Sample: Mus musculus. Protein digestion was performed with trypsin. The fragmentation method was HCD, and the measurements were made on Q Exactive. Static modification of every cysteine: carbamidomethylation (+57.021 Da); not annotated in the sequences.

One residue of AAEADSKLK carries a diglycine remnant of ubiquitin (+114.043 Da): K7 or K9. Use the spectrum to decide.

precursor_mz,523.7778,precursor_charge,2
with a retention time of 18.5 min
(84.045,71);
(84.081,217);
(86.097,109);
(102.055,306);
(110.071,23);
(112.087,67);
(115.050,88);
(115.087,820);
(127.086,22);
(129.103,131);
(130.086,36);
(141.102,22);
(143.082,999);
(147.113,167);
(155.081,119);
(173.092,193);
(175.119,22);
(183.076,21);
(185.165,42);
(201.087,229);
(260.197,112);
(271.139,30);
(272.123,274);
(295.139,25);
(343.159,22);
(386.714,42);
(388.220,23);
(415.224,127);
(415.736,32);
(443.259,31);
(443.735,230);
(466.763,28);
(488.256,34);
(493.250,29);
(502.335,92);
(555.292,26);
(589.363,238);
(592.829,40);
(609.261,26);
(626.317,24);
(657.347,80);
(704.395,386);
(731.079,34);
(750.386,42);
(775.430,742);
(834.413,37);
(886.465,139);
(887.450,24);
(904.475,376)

K7 fits y1 at 147.113 and y2 at 260.197; the alternative, K9, fails to. The position is K7, as in AAEADSK(+114.04)LK.

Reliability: almost certain
Annotation: 84.045 is imm E-H2O; 84.081 is imm K-NH3; 86.097 is imm L/I; 102.055 is imm E; 115.087 is a2; 129.103 is y1-H2O; 130.086 is y1-NH3; 143.082 is b2; 147.113 is y1; 173.092 is internal AE-CO; 183.076 is internal AE-H2O; 201.087 is internal AE; 260.197 is y2; 272.123 is b3; 343.159 is b4; 388.220 is y6++; 443.259 is internal SK(+114.04)L; 443.735 is y7-H2O++; 488.256 is y8++; 502.335 is y3; 589.363 is y4; 704.395 is y5; 775.430 is y6; 886.465 is y7-H2O; 887.450 is y7-NH3; 904.475 is y7